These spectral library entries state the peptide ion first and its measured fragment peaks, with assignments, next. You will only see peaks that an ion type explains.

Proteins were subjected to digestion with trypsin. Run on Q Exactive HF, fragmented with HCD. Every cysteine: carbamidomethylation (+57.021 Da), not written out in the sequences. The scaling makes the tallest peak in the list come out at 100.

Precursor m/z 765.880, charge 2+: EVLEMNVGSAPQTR
175.1187 10 y1
201.1231 28 a2
211.1073 6 b2-H2O
229.1179 29 b2
313.1507 6 int(GSAP)
324.1916 12 b3-H2O
342.2019 10 b3
345.1562 12 int(MNV)
453.2366 8 b4-H2O
471.2485 12 b4
484.2519 9 y4-NH3
501.2774 29 y4
572.3152 12 y5
659.3442 15 y6
716.3670 100 y7
815.4354 27 y8
929.4785 47 y9
1060.5189 39 y10
1189.5629 24 y11
1302.6418 9 y12
Posterior probability: 0.99

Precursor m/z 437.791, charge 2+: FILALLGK
120.0807 100 Imm-F
129.1021 10 y1-H2O
130.0864 5 y1-NH3
147.1130 10 y1
157.1338 4 int(LA-CO)
185.1286 15 int(LA)
186.1248 3 y2-H2O
187.1085 2 y2-NH3
199.1805 4 int(IL-CO)
204.1344 24 y2
227.1759 4 int(IL)
233.1648 76 a2
261.1599 14 b2
284.1959 1 int(LLG)
298.2125 32 int(ILA)
317.2183 23 y3
355.2340 4 int(ALLG)
374.2459 1 b3
411.2963 5 int(ILAL)
430.3024 14 y4
501.3408 16 y5
614.4233 54 y6
727.5045 6 y7
Posterior probability: 0.99

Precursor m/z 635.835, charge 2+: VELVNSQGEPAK
129.1022 13 y1-H2O
130.0861 6 y1-NH3
147.1127 17 y1
169.0969 6 int(PA)
185.1646 17 int(LV-CO)
186.0872 33 int(QG)
188.1030 12 int(SQ-CO)
201.1233 49 a2
213.1594 7 int(LV)
214.1177 4 int(VN)
215.1386 6 int(EL-CO)
216.0980 7 int(SQ)
218.1502 5 y2
229.1182 100 b2
243.1338 5 int(EL)
297.1914 4 y3-H2O
315.2028 48 y3
327.2035 3 int(LVN)
342.2022 36 b3
426.2342 4 y4-H2O
501.2669 14 y5
629.3240 7 y6
716.3570 22 y7
812.3881 3 y8-H2O
813.3765 11 y8-NH3
830.4005 69 y8
912.4494 4 y9-NH3
929.4684 42 y9
1042.5519 38 y10
1171.5947 8 y11
Posterior probability: 0.99